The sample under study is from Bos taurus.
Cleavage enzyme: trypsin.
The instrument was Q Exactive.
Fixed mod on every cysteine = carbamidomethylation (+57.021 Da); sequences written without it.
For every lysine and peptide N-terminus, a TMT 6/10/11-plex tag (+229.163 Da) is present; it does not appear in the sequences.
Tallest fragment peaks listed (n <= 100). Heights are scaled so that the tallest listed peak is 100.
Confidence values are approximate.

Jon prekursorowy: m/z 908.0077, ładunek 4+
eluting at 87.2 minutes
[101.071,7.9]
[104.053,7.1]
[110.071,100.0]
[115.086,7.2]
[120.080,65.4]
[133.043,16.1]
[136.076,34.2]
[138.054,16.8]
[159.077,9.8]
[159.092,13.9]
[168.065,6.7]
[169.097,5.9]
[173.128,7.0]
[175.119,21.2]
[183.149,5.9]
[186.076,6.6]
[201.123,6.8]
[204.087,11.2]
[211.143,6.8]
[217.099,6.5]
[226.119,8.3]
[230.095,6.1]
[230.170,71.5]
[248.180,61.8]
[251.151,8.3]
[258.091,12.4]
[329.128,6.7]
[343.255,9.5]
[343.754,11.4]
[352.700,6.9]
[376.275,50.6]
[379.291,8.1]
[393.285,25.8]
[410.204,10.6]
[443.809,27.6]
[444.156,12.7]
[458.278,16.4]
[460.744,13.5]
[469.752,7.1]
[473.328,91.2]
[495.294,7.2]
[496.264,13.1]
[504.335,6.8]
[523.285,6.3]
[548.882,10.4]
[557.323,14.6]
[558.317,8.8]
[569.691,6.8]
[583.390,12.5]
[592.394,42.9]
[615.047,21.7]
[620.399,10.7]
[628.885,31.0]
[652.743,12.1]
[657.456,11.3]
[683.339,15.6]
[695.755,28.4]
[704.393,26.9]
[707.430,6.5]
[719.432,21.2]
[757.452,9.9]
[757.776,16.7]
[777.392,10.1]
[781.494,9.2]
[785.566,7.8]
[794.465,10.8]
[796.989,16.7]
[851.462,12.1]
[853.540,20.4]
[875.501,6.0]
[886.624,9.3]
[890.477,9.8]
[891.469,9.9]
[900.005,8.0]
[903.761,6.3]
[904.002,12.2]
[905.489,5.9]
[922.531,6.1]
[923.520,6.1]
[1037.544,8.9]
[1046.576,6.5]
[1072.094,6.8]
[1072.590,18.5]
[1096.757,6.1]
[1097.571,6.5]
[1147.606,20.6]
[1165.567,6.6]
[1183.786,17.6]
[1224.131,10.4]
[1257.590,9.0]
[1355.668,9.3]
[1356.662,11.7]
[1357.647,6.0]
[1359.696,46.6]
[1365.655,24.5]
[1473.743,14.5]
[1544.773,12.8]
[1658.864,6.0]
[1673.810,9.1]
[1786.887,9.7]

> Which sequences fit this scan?
KVVTPLSPPTNLHLEANPDTGVLTVSWER
How sure: 99%

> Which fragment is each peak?
ion	m/z
y1	175.119
y6	777.392
y7	890.477
y9	1046.576
y10	1147.606
y12	1359.696
y13	1473.743
y14	1544.773
y15	1673.810
y16	1786.887
b2++	343.754
b3	785.566
b3++	393.285
b4	886.624
b4++	443.809
b6	1096.757
b6++	548.882
b7	1183.786
b7++	592.394
b11++	796.989
b12++	853.540
b13+++	615.047
b14+++	652.743
b15+++	695.755
b16+++	719.432
b17+++	757.452
b7-H2O++	583.390
precursor-NH3++++	903.761
PPTN internal	410.204
PPTNL internal	523.285
H immonium	110.071
W immonium	159.092
cleaved tag	230.170

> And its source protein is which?
Fibronectin (FN1, P07589), residues 1170 to 1198.

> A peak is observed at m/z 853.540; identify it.
m/z 853.540, ion b12++, the first 12 residues (KVVTPLSPPTNL), charge 2+.